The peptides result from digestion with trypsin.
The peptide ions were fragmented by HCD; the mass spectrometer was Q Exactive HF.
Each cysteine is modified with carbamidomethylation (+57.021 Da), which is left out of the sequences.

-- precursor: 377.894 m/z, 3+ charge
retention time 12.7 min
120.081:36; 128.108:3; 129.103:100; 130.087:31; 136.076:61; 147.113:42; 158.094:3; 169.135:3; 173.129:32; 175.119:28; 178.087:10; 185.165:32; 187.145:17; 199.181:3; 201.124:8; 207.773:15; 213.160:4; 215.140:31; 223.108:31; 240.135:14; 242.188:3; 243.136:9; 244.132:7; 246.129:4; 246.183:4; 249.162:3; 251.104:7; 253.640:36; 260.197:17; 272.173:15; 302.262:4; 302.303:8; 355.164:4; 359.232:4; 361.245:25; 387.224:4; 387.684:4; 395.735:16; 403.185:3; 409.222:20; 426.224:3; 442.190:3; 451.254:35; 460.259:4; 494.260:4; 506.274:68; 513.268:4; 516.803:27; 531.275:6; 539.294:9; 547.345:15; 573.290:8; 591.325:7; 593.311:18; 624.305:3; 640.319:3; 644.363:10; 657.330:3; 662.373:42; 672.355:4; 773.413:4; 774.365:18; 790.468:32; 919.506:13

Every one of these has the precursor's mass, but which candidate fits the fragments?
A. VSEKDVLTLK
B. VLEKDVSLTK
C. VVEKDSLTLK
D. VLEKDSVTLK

Final answer: D, VLEKDSVTLK. Matched fragment ions of the b and y series: 4 for A, 10 for B, 4 for C and 12 for D.

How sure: 99%
Matched peaks: 129.103: y1-H2O; 662.373: y6; 147.113: y1; 451.254: y8-H2O²⁺; 185.165: a2; 790.468: y7; 130.087: y1-NH3; 516.803: y9²⁺; 361.245: y3; 260.197: y2; 395.735: y7²⁺; 547.345: y5; 919.506: y8; 644.363: y6-H2O; 387.224: y7-NH3²⁺; 672.355: b6; 460.259: y8²⁺; 213.160: b2; 242.188: y2-H2O; 403.185: internal-DSVT